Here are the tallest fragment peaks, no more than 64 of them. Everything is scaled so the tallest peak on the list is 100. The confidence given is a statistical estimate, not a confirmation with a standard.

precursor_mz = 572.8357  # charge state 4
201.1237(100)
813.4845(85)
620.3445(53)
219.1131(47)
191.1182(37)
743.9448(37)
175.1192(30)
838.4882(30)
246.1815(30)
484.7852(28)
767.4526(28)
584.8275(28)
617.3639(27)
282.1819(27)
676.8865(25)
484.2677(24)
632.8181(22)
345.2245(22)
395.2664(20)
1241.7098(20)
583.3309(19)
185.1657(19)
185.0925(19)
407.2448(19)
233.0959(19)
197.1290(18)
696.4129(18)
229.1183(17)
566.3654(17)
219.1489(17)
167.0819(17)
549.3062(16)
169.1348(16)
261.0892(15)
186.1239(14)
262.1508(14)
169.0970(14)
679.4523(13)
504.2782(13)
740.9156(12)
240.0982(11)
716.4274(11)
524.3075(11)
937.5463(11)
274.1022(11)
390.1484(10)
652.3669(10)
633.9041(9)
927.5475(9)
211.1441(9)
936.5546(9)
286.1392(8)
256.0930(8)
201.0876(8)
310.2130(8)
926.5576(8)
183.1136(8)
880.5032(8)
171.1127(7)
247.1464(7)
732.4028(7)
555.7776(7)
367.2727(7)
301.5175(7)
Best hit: K[Carbamidomethyl]VPALIEQLAAEAPARIDAVR (confidence 45%); alternatively [Carbamidomethyl]-KVPALIEQLAAEAPARIDAVR (confidence 40%)
The site of the modification is ambiguous.
Annotation (best match):
201.1237(100) unassigned
813.4845(85) unassigned
620.3445(53) y12 2+
219.1131(47) unassigned
191.1182(37) unassigned
743.9448(37) unassigned
175.1192(30) y1
838.4882(30) unassigned
246.1815(30) unassigned
484.7852(28) y9 2+
767.4526(28) unassigned
584.8275(28) y11 2+
617.3639(27) unassigned
282.1819(27) internal PAL
676.8865(25) y13 2+
484.2677(24) unassigned
632.8181(22) unassigned
345.2245(22) y3
395.2664(20) internal PALI
1241.7098(20) unassigned
583.3309(19) unassigned
185.1657(19) unassigned
185.0925(19) unassigned
407.2448(19) unassigned
233.0959(19) unassigned
197.1290(18) unassigned
696.4129(18) unassigned
229.1183(17) unassigned
566.3654(17) b5
219.1489(17) unassigned
167.0819(17) unassigned
549.3062(16) y10 2+
169.1348(16) unassigned
261.0892(15) unassigned
186.1239(14) unassigned
262.1508(14) unassigned
169.0970(14) unassigned
679.4523(13) b6
504.2782(13) unassigned
740.9156(12) y14 2+
240.0982(11) unassigned
716.4274(11) unassigned
524.3075(11) internal PALIE
937.5463(11) unassigned
274.1022(11) unassigned
390.1484(10) unassigned
652.3669(10) b12-NH3 2+
633.9041(9) unassigned
927.5475(9) unassigned
211.1441(9) unassigned
936.5546(9) b8
286.1392(8) internal DAV
256.0930(8) unassigned
201.0876(8) unassigned
310.2130(8) unassigned
926.5576(8) unassigned
183.1136(8) b3-NH3 2+
880.5032(8) y8-NH3
171.1127(7) unassigned
247.1464(7) unassigned
732.4028(7) y14-NH3 2+
555.7776(7) unassigned
367.2727(7) unassigned
301.5175(7) unassigned

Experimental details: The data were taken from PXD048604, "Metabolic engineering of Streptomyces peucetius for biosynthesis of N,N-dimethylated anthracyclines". Sampled organism(s): Streptomyces peucetius subsp. caesius. The proteins underwent trypsin digestion. Precursors were fragmented using HCD; instrument: Q Exactive HF.